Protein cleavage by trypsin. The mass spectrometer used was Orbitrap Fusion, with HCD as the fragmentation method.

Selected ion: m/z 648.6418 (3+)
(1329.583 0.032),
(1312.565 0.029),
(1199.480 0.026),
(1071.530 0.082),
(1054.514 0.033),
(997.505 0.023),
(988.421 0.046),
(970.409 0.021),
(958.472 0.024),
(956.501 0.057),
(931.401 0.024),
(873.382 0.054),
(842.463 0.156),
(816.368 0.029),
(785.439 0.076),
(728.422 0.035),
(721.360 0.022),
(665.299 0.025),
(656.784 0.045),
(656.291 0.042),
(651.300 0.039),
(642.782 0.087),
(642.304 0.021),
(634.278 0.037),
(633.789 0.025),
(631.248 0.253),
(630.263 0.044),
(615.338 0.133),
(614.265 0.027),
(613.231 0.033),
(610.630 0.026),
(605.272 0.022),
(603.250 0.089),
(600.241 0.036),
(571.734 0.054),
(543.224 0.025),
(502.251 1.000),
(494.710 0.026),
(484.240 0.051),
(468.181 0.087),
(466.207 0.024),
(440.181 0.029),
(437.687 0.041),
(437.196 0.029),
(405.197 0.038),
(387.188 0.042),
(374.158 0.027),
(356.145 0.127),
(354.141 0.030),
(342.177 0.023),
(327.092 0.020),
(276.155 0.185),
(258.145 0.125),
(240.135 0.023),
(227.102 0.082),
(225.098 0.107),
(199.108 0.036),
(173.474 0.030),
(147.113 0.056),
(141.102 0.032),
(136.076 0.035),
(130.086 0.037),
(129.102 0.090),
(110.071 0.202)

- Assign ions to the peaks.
  110.071	immonium H
129.102	y1-H2O
130.086	y1-NH3
136.076	immonium Y
147.113	y1
199.108	int(PE-CO)
225.098	b2
227.102	int(PE)
258.145	y2-H2O
276.155	y2
342.177	int(NGGL)
354.141	b3
356.145	int(PEE)
387.188	y3-H2O
405.197	y3
437.196	b6++
468.181	b4
484.240	y4-H2O
494.710	b7++
502.251	y4
543.224	b8-NH3++
571.734	b9-NH3++
600.241	b10-NH3++
603.250	a5
613.231	b5-H2O
615.338	y5
631.248	b5
656.291	b11-H2O++
656.784	b11-NH3++
665.299	b11++
728.422	y6
785.439	y7
842.463	y8
873.382	b6
956.501	y9
970.409	b7-H2O
988.421	b7
1054.514	y10-NH3
1071.530	y10
1199.480	b10-NH3
1312.565	b11-NH3
1329.583	b11

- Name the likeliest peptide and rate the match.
  1. HSENYK[GG]DNGGLIPEEK - firm, 99%

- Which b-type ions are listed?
  b2, b3, b4, b5, b6, b7 and b11.

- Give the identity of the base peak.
  Peak m/z 502.251 -> y4: the last 4 residues (PEEK), charge 1+.

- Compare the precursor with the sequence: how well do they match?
  theoretical_mz=648.6413; error=+0.8 ppm.